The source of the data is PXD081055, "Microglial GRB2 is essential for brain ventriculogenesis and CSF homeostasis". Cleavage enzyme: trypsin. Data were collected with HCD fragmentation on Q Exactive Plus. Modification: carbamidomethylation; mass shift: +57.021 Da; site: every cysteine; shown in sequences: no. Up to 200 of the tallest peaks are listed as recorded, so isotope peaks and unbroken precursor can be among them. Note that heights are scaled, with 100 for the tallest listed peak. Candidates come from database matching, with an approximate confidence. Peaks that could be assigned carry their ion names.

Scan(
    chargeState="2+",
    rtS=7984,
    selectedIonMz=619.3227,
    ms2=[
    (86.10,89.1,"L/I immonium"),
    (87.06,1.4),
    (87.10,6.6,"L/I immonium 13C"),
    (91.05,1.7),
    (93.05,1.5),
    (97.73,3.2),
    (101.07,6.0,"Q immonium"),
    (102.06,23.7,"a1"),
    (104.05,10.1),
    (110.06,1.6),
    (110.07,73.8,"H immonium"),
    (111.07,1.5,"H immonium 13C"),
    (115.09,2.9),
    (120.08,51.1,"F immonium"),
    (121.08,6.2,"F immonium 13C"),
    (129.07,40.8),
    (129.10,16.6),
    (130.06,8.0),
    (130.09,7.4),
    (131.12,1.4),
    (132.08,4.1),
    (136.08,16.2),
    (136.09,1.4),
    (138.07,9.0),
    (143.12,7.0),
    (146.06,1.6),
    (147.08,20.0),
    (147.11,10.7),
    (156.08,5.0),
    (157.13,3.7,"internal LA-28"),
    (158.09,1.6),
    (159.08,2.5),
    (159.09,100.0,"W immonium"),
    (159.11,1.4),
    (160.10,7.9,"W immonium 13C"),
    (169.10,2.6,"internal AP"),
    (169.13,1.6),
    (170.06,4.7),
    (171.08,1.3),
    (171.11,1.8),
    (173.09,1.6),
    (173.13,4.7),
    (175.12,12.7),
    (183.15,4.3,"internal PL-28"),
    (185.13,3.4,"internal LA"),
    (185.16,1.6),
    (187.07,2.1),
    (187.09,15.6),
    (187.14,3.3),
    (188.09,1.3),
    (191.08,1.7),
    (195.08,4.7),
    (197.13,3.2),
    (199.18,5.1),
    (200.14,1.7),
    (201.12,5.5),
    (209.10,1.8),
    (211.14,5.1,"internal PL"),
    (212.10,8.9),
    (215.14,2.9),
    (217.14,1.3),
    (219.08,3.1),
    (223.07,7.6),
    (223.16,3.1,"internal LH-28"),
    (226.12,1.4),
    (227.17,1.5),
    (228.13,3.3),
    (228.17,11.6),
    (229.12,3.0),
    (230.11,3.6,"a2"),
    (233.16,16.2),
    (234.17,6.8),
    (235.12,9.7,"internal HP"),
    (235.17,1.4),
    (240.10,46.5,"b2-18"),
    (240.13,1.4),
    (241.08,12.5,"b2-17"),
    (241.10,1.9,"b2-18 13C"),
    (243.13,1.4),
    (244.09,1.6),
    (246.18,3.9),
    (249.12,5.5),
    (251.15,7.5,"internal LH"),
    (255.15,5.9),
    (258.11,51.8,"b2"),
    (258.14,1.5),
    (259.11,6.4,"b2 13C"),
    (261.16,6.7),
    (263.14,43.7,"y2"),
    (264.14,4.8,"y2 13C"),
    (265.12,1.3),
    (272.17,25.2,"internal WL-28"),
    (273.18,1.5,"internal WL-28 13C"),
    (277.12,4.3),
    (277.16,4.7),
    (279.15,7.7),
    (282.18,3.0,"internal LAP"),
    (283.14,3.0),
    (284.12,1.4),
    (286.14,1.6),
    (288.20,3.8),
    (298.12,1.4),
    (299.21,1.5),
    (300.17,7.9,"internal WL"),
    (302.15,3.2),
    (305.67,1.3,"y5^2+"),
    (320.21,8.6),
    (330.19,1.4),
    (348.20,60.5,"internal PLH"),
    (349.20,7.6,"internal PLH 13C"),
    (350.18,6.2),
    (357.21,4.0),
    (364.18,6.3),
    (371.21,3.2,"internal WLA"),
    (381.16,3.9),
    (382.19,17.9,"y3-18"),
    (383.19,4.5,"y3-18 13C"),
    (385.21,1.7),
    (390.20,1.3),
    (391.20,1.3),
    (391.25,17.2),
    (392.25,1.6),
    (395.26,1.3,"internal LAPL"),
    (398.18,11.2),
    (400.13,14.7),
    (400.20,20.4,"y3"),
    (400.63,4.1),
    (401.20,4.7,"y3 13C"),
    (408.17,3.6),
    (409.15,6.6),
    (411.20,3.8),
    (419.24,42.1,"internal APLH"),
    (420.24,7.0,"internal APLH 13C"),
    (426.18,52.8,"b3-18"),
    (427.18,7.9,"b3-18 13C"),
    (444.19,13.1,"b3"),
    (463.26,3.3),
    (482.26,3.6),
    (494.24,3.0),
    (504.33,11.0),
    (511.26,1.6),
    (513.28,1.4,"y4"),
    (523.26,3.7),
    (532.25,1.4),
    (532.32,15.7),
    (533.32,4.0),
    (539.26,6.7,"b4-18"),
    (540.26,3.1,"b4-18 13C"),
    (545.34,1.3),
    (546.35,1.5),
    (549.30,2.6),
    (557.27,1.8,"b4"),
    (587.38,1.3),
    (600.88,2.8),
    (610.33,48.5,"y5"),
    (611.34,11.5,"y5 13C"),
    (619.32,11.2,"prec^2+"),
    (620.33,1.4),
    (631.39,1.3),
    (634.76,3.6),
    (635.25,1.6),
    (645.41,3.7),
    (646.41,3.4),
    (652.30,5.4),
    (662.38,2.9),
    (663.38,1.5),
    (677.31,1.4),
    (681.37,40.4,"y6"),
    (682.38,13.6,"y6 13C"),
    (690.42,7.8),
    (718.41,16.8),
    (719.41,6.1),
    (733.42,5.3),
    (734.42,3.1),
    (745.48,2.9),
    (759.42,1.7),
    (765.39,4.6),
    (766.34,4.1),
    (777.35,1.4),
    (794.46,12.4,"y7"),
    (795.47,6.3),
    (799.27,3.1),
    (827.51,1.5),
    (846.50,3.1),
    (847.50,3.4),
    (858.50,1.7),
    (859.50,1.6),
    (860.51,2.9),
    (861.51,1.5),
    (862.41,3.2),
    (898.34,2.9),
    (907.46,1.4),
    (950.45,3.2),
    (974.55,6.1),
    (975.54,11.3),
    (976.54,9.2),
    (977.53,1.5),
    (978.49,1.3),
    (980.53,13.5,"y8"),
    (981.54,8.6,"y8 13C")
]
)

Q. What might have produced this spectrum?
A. EQWLAPLHPF (99%)

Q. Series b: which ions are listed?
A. b2, b3 and b4.

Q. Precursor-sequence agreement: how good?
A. Since the calculated m/z is 619.3218, the error works out to +1.4 ppm.

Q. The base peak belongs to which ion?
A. m/z 159.09 is identified as W immonium, representing the immonium ion of tryptophan.